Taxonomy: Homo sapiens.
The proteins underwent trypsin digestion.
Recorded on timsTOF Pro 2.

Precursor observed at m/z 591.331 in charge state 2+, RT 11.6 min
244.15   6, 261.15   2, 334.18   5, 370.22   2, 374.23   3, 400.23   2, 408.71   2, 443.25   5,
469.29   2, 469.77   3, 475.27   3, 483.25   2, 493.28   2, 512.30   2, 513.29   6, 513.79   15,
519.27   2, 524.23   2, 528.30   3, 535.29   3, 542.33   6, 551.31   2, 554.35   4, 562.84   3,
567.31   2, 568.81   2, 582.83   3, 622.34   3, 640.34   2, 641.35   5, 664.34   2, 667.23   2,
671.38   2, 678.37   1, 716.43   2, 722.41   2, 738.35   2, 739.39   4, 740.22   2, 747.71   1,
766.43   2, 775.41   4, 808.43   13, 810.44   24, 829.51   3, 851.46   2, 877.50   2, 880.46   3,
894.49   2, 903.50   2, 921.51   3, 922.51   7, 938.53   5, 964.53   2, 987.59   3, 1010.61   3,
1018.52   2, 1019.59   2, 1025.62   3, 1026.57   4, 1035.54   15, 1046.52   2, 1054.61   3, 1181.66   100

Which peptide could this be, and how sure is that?
1. GVSKAVEHINK (very strong, 99%)

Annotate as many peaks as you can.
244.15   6 unknown, 261.15   2 y2, 334.18   5 unknown, 370.22   2 unknown, 374.23   3 y3, 400.23   2 unknown, 408.71   2 unknown, 443.25   5 b5,
469.29   2 unknown, 469.77   3 y8++, 475.27   3 unknown, 483.25   2 unknown, 493.28   2 y4-H2O, 512.30   2 unknown, 513.29   6 y9++, 513.79   15 unknown,
519.27   2 unknown, 524.23   2 unknown, 528.30   3 unknown, 535.29   3 unknown, 542.33   6 b6, 551.31   2 unknown, 554.35   4 unknown, 562.84   3 y10++,
567.31   2 unknown, 568.81   2 unknown, 582.83   3 precursor-NH3++, 622.34   3 y5-H2O, 640.34   2 y5, 641.35   5 unknown, 664.34   2 unknown, 667.23   2 unknown,
671.38   2 b7, 678.37   1 unknown, 716.43   2 unknown, 722.41   2 unknown, 738.35   2 unknown, 739.39   4 y6, 740.22   2 unknown, 747.71   1 unknown,
766.43   2 unknown, 775.41   4 unknown, 808.43   13 b8, 810.44   24 y7, 829.51   3 unknown, 851.46   2 unknown, 877.50   2 unknown, 880.46   3 unknown,
894.49   2 unknown, 903.50   2 b9-H2O, 921.51   3 b9, 922.51   7 unknown, 938.53   5 y8, 964.53   2 unknown, 987.59   3 unknown, 1010.61   3 unknown,
1018.52   2 b10-NH3, 1019.59   2 unknown, 1025.62   3 unknown, 1026.57   4 unknown, 1035.54   15 b10, 1046.52   2 unknown, 1054.61   3 unknown, 1181.66   100 unknown

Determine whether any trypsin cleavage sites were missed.
1 skipped, after K4.

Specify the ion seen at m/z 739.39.
m/z: 739.39 | Ion: y6 | Description: the last 6 residues (VEHINK), charge 1+

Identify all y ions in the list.
y2, y3, y5, y6, y7, y8, y9 and y10.